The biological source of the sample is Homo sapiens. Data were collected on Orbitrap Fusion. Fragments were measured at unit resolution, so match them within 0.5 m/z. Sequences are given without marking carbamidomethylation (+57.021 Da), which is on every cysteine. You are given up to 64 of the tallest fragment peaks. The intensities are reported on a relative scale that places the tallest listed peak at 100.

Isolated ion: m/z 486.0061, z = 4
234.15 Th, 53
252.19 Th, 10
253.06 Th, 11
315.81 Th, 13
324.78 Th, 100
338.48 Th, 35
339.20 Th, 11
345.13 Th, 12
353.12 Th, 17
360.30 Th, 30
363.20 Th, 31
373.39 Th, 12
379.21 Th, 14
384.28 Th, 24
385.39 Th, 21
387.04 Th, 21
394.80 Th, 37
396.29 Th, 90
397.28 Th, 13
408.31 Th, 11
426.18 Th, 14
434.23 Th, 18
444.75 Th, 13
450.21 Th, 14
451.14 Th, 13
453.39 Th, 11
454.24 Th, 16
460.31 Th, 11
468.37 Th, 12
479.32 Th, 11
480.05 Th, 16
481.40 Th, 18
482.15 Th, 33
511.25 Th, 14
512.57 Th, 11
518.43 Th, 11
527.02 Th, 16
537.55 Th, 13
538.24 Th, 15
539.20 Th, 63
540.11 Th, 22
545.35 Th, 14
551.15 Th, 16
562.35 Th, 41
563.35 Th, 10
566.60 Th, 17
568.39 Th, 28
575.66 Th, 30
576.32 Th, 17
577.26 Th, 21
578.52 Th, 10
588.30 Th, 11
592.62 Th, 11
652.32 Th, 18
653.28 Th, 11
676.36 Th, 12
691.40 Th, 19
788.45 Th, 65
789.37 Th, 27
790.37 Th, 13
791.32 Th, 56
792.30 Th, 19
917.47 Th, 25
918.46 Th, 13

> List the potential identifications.
- R[Label:13C(6)15N(4)]GEEGHDPK[Label:13C(6)15N(2)]EPEQLR[Label:13C(6)15N(4)]K[Label:13C(6)15N(2)]	high, 99%

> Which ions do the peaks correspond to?
b6++ at 338.48; b3+ at 353.12; y6++ at 394.80; b7++ at 396.29; y3+ at 434.23; b8++ at 444.75; a4+ at 454.24; b4+ at 482.15; a5+ at 511.25; b5+ at 539.20; b5+ iso1 at 540.11; y4-NH3+ at 545.35; y4+ at 562.35; y4+ iso1 at 563.35; y9++ at 576.32; b10++ at 577.26; b6+ at 676.36; y5+ at 691.40; y6+ at 788.45; y6+ iso1 at 789.37; b7+ at 791.32; b7+ iso1 at 792.30; y7+ at 917.47; y7+ iso1 at 918.46

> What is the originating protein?
Heterogeneous nuclear ribonucleoprotein A3 (HNRNPA3, P51991), residues 21 to 36.

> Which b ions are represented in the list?
b3, b4, b5, b6, b7, b8 and b10.

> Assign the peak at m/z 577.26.
m/z 577.26 is identified as b10++, representing the first 10 residues (RGEEGHDPKE), charge 2+.

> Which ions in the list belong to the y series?
y3, y4, y5, y6, y7 and y9.